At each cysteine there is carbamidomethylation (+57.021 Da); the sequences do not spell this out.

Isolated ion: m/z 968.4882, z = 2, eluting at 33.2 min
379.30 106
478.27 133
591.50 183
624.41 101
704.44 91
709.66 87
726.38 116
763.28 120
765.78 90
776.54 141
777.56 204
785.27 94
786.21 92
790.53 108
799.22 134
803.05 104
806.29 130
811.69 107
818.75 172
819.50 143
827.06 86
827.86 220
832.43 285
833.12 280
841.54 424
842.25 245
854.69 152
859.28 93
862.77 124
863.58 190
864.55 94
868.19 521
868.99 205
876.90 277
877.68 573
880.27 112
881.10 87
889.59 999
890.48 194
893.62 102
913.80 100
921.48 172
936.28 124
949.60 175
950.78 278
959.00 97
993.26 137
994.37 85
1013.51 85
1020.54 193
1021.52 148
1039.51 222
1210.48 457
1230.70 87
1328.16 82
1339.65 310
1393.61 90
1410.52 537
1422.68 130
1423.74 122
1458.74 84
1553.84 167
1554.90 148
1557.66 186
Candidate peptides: {"LNQAVAEGNGYDLLVM(ox)GR": 0.99}
Molecular formula: C82H134N24O28S | Monoisotopic mass: 1934.9520 Da | Share of listed intensity explained: 24% | Cleavages seen: 9 of 17 | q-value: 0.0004 | Precursor neutral mass: 1934.962 Da
What each peak is: 379.30 is y3, 478.27 is y4, 591.50 is y5, 704.44 is y6, 819.50 is y7, 1039.51 is y9, 1210.48 is y11, 1339.65 is y12, 1410.52 is y13, 726.38 is b7, 1458.74 is b14, 1557.66 is b15, 1393.61 is y13-NH3, 880.27 is b9-NH3, 936.28 is b10-H2O

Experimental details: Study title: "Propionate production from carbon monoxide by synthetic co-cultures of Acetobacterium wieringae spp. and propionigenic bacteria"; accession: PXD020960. The study's record names Acetobacterium wieringae and Anaerotignum neopropionicum DSM 3847. Conditions of this sample: strain: Acetobacterium wieringae strain JM + Anaerotignum neopropionicum DSM 3847; material: cell pellet; treatment: carbon monoxide with 20 mM acetate; medium: basal medium with 1 mM formate, 0.1 g/L yeast extract, 20 mM acetate, CO/N2/CO2 (50:30:20) headspace; time: day 15; extract: SDS lysate, in-gel trypsin digest; fraction: gel slice 1. Proteolytic enzyme: trypsin. Tandem mass spectra were obtained on LTQ Orbitrap by means of CID fragmentation. Fragments were measured at unit resolution, so match them within 0.5 m/z.